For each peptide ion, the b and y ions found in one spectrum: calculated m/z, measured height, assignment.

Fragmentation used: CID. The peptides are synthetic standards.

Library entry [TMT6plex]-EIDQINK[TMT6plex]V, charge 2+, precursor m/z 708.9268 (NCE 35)
359.213, 20 b1
472.297, 13 b2
473.282, 4 y6^2
475.344, 7 y2
587.324, 100 b3
589.387, 28 y3
650.387, 54 b7^2
702.471, 9 y4
715.382, 9 b4
828.466, 14 b5
830.530, 73 y5
942.509, 6 b6
945.557, 19 y6
1058.641, 17 y7

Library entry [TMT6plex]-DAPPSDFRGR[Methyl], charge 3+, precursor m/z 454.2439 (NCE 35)
189.135, 1 y1
246.156, 2 y2
275.166, 100 y4^2
345.197, 4 b1
416.234, 8 b2
473.249, 2 y8^2
508.767, 4 y9^2
513.287, 1 b3
586.799, 2 b9^2
812.399, 23 b6

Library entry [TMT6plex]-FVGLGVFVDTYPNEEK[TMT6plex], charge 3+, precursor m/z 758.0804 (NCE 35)
376.276, 19 y1
377.239, 3 b1
423.232, 32 y5^2
476.307, 3 b2
504.764, 9 y6^2
505.318, 12 y2
555.287, 4 y7^2
612.801, 4 y8^2
634.361, 9 y3
646.413, 3 b4
662.335, 5 y9^2
703.434, 3 b5
735.869, 25 y10^2
748.404, 12 y4
785.404, 2 y11^2
802.502, 14 b6
813.914, 2 y12^2
845.457, 100 y5
898.967, 2 y14^2
949.571, 11 b7
1008.520, 12 y6
1048.639, 8 b8
1109.568, 2 y7
1163.666, 3 b9
1224.595, 3 y8
1264.714, 3 b10
1427.777, 10 b11

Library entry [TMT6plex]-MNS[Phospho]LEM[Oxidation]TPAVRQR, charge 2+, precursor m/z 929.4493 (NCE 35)
303.178, 7 y2
361.211, 4 b1
414.246, 8 y7^2
459.279, 4 y3
475.254, 8 b2
487.764, 12 y8^2
552.285, 1 y9^2
558.347, 4 y4
608.827, 2 y10^2
629.384, 5 y5
642.252, 4 b3
692.326, 6 y11^2
726.437, 36 y6
755.336, 3 b4
778.364, 3 b11^2
827.485, 100 y7
842.393, 11 b12^2
884.379, 23 b5
974.520, 14 y8
1031.414, 6 b6
1103.563, 8 y9
1132.462, 2 b7
1216.647, 9 y10
1229.515, 1 b8
1300.552, 1 b9
1383.645, 5 y11
1399.620, 6 b10
1497.688, 2 y12
1555.721, 2 b11
1683.780, 6 b12

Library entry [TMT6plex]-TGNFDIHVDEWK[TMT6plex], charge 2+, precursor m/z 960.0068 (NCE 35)
331.218, 2 b1
376.276, 15 y1
388.239, 1 b2
502.282, 8 b3
507.764, 2 b7^2
562.355, 27 y2
614.812, 2 b9^2
649.351, 6 b4
679.333, 2 b10^2
691.398, 58 y3
764.378, 100 b5
766.391, 2 y10^2
772.373, 1 b11^2
794.901, 3 y11^2
806.425, 30 y4
877.462, 26 b6
905.493, 22 y5
1014.521, 23 b7
1042.552, 36 y6
1113.589, 15 b8
1155.636, 55 y7
1228.616, 52 b9
1270.663, 10 y8
1357.659, 13 b10
1417.731, 4 y9
1531.774, 1 y10
1543.738, 5 b11
1588.796, 4 y11

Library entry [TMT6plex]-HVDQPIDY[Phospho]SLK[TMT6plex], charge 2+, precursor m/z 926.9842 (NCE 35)
367.229, 11 b1
376.276, 12 y1
466.298, 12 b2
489.360, 4 y2
576.392, 3 y3
581.324, 100 b3
682.808, 1 b9^2
709.383, 31 b4
739.350, 4 b10^2
806.436, 1 b5
819.422, 41 y4
919.520, 3 b6
934.448, 4 y5
1034.547, 37 b7
1047.532, 5 y6
1144.585, 42 y7
1272.644, 2 y8
1277.577, 2 b8
1387.671, 13 y9
1477.693, 6 b10
1486.739, 8 y10

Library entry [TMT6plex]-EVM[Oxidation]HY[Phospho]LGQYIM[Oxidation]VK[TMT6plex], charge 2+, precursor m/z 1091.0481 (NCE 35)
359.213, 7 b1
376.276, 20 y1
458.281, 8 b2
475.344, 4 y2
549.748, 1 b6^2
605.317, 6 b3
622.380, 8 y3
723.820, 3 b9^2
735.464, 7 y4
742.376, 4 b4
780.362, 2 b10^2
788.893, 3 y10^2
853.880, 5 b11^2
862.411, 5 y11^2
898.527, 9 y5
903.414, 4 b12^2
911.945, 10 y12^2
985.405, 65 b5
1026.586, 100 y6
1083.607, 1 y7
1098.489, 2 b6
1155.511, 4 b7
1196.691, 6 y8
1283.569, 6 b8
1439.721, 3 y9
1446.633, 5 b9
1559.717, 10 b10
1576.780, 4 y10
1706.752, 3 b11
1723.815, 4 y11
1805.821, 6 b12
1822.883, 2 y12

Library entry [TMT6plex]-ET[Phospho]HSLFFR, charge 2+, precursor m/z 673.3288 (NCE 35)
322.187, 6 y2
359.213, 9 b1
382.663, 2 b4^2
439.205, 2 b5^2
469.256, 18 y3
494.226, 2 y7^2
512.739, 5 b6^2
540.227, 19 b2
582.340, 14 y4
586.273, 8 b7^2
677.286, 1 b3
764.318, 4 b4
806.431, 100 y6
877.402, 3 b5
987.445, 5 y7
1024.470, 6 b6
1171.539, 8 b7

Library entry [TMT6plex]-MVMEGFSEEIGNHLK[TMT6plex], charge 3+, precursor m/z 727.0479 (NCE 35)
313.713, 26 y3^2
361.211, 9 b1
370.734, 10 y4^2
376.276, 88 y1
399.245, 17 y5^2
455.787, 43 y6^2
460.279, 12 b2
489.360, 100 y2
520.309, 16 y7^2
584.830, 5 y8^2
591.320, 17 b3
626.419, 50 y3
628.346, 9 y9^2
701.880, 7 y10^2
720.362, 19 b4
730.391, 1 y11^2
740.462, 15 y4
777.384, 25 b5
794.912, 6 y12^2
797.483, 63 y5
845.892, 71 b13^2
860.432, 13 y13^2
902.434, 45 b14^2
909.966, 7 y14^2
910.567, 30 y6
924.452, 37 b6
1011.484, 50 b7
1039.610, 6 y7
1140.527, 20 b8
1168.652, 2 y8
1255.684, 2 y9
1269.569, 40 b9
1382.653, 16 b10
1439.675, 7 b11
1553.718, 10 b12

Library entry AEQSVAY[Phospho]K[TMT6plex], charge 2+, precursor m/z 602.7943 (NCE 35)
201.087, 2 b2
329.146, 5 b3
376.276, 14 y1
416.178, 5 b4
502.754, 14 y6^2
515.246, 23 b5
567.276, 3 y7^2
586.283, 13 b6
619.305, 25 y2
690.343, 100 y3
789.411, 12 y4
829.313, 4 b7
876.443, 11 y5
1004.502, 1 y6

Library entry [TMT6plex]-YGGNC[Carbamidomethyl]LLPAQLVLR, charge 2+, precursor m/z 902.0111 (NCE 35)
288.203, 1 y2
387.271, 2 y3
393.234, 12 b1
450.255, 5 b2
500.355, 3 y4
507.276, 4 b3
621.319, 10 b4
628.414, 4 y5
699.451, 4 y6
781.350, 29 b5
796.504, 83 y7
894.434, 15 b6
909.588, 15 y8
1007.518, 100 b7
1022.672, 13 y9
1104.571, 1 b8
1175.608, 6 b9
1182.703, 11 y10
1296.746, 5 y11
1303.667, 7 b10
1353.767, 7 y12
1410.789, 30 y13
1416.751, 5 b11
1515.819, 6 b12
1628.903, 7 b13

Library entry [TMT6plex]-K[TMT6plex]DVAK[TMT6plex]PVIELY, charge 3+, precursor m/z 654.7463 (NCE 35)
294.218, 3 b1^2
295.165, 6 y2
351.731, 55 b2^2
401.265, 16 b3^2
436.784, 3 b4^2
615.413, 55 b5^2
636.360, 3 y5
702.455, 3 b2
713.473, 26 b7^2
733.413, 10 y6
770.016, 32 b8^2
834.537, 100 b9^2
891.079, 26 b10^2
1161.708, 3 y8
1260.776, 10 y9

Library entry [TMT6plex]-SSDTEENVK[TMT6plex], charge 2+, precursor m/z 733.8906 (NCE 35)
317.202, 6 b1
376.276, 28 y1
404.234, 3 b2
474.764, 2 y6^2
475.344, 11 y2
519.261, 100 b3
589.387, 26 y3
620.309, 8 b4
718.430, 21 y4
749.352, 15 b5
847.472, 9 y5
878.394, 18 b6
948.520, 83 y6
992.437, 18 b7
1063.547, 10 y7
1091.505, 21 b8
1150.579, 11 y8

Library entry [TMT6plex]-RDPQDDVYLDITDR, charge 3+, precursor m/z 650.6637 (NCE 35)
193.639, 1 b1^2
251.153, 19 b2^2
290.146, 1 y2
363.708, 4 b4^2
386.271, 3 b1
391.194, 2 y3
421.222, 100 b5^2
478.735, 27 b6^2
501.298, 20 b2
504.278, 41 y4
528.270, 7 b7^2
598.351, 3 b3
609.801, 15 b8^2
612.791, 2 y10^2
619.305, 32 y5
666.343, 8 b9^2
676.820, 1 y11^2
723.857, 94 b10^2
725.346, 44 y12^2
726.410, 24 b4
732.389, 9 y6
782.860, 1 y13^2
841.437, 2 b5
888.436, 3 b13^2
895.452, 9 y7
956.464, 1 b6
994.520, 14 y8
1109.547, 13 y9
1224.574, 1 y10
1449.686, 2 y12